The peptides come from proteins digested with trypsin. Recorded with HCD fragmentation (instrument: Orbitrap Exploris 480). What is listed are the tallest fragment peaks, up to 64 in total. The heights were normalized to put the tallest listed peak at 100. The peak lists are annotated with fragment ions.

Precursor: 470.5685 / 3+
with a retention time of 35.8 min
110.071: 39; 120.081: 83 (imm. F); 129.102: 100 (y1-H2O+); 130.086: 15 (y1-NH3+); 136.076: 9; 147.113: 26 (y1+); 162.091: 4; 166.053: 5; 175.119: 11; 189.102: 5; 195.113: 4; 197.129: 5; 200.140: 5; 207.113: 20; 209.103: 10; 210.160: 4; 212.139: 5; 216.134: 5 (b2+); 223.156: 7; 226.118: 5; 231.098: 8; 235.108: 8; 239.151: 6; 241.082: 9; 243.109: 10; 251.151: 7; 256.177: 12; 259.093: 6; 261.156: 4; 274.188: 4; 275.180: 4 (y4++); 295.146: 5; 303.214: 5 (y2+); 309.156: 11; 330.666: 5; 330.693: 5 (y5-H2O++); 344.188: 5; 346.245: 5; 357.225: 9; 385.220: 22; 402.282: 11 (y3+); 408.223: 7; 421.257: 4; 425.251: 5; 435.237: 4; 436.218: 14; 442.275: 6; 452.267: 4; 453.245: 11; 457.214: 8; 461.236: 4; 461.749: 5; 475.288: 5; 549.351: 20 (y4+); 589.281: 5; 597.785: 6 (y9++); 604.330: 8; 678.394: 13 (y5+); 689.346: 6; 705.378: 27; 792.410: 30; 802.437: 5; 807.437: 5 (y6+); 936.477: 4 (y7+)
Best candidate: SKEEEEEFVRK, 99%
Mass error: +0.2 ppm